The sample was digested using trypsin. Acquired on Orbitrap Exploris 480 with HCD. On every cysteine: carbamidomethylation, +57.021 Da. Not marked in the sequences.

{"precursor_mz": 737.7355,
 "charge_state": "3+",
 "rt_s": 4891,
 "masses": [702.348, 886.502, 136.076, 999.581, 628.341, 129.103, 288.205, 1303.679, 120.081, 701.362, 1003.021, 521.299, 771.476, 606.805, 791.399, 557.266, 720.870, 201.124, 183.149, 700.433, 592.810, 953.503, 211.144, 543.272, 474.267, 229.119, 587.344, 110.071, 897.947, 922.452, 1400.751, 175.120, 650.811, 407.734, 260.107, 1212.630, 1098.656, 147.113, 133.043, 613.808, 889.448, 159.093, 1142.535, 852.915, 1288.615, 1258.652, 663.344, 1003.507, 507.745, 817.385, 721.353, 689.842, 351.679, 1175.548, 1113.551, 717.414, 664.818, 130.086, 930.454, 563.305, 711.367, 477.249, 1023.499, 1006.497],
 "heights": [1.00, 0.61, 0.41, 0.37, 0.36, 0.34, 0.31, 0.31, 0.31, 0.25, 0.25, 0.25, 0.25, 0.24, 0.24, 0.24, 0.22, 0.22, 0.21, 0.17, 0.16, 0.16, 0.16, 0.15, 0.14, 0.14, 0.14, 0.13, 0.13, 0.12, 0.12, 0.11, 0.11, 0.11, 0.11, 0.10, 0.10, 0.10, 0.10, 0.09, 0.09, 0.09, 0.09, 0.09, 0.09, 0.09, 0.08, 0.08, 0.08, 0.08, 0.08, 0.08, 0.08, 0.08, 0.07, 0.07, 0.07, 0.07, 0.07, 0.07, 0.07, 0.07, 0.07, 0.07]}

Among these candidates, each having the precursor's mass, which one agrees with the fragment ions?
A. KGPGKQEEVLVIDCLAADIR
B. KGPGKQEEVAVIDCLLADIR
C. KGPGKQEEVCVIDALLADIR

(C)
A count of matched b and y ions gives 5 for A, 7 for B and 16 for C.

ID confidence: 0.99
Fragment matches:
  133.04 Imm-C(cam)
  175.12 y1
  229.12 y4-NH3++
  288.21 y2
  474.27 y4
  477.25 b9++
  557.27 b10++
  587.34 y5
  606.81 b11++
  663.34 b12++
  700.43 y6
  720.87 b13++
  771.48 y7
  886.50 y8
  953.50 b9
  999.58 y9
  1098.66 y10
  1113.55 b10